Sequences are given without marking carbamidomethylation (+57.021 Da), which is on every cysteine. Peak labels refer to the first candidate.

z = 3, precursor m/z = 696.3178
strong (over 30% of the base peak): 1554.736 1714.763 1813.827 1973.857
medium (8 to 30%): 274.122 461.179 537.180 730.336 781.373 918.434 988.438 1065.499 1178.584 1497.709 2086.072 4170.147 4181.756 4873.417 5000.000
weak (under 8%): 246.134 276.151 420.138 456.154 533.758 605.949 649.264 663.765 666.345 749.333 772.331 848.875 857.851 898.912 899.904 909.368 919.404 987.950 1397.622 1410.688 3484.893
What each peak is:
  1714.763 y14
  1973.857 y16
  1813.827 y15
  1554.736 y13
  918.434 y7
  1065.499 y8
  274.122 b2
  1497.709 y12
  781.373 y6
  1178.584 y9
  666.345 y5
  420.138 CVC internal
  1410.688 y11
  898.912 y15-NH3++
  909.368 b8
  848.875 y14-H2O++
  276.151 y2
Assignment: LCVCGSTMIFHDNYLEK, probability 99%
Modifications: only the fixed ones; Molecular formula: C90H139N23O28S3; Monoisotopic mass: 2085.9322 Da; Precursor mass error: -0.3 ppm; Matched intensity: 70%; Observed mass: 2085.932 Da; Order not shown by the fragments: T7-M8, N13-L15, E16-K17

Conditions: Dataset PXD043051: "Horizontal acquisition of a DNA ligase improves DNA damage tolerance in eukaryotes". Sample source (organism): Adineta vaga. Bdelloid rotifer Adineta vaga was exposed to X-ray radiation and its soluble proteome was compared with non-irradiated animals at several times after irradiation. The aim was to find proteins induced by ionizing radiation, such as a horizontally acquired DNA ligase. Experimental condition: material: whole animal soluble protein extract. The protein sample was treated with trypsin for digestion. The measurements were made on timsTOF Pro.